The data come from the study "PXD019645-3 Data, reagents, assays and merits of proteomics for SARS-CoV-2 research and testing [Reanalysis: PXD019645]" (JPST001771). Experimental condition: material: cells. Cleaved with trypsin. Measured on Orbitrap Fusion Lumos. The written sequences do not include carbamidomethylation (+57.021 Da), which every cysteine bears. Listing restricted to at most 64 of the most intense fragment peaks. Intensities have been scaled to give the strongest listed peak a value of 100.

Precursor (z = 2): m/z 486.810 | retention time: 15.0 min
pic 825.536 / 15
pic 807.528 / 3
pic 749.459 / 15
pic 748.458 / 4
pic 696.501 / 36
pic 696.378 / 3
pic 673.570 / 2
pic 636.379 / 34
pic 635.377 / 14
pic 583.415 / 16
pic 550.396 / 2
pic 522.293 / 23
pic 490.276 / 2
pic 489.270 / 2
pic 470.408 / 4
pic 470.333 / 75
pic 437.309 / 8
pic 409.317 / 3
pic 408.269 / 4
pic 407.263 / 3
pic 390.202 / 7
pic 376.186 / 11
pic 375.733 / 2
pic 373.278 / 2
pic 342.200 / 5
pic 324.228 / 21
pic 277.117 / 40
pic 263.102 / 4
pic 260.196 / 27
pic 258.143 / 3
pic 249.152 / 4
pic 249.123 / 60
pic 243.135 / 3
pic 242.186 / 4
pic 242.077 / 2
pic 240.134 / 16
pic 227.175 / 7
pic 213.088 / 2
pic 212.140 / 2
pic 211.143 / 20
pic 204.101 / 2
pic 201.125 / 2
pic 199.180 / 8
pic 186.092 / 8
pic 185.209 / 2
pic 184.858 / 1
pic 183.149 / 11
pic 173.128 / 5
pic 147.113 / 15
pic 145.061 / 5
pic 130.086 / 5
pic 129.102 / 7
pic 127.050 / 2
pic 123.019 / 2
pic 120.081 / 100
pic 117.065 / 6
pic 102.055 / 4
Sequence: FELLPILK
Probability: 99%
Not ruled out: none in contention
PTMs: none
Calculated mass: 971.6056 Da
Share of listed intensity explained: 71%
Backbone bonds with an ion: 7 of 7
Observed mass: 971.605 Da
Residues the ladder does not order: none
Fragment annotation: 120.081 (immonium F); 470.333 (y4); 249.123 (a2); 277.117 (b2); 696.501 (y6); 260.196 (y2); 324.228 (int LLP); 211.143 (int LP); 583.415 (y5); 825.536 (y7); 147.113 (y1); 183.149 (int LP-CO); 437.309 (int LLPI); 199.180 (int LL-CO); 390.202 (b3); 129.102 (y1-H2O); 227.175 (int LL); 130.086 (y1-NH3); 102.055 (immonium E); 242.186 (y2-H2O); 807.528 (y7-H2O); 243.135 (int EL); 373.278 (y3)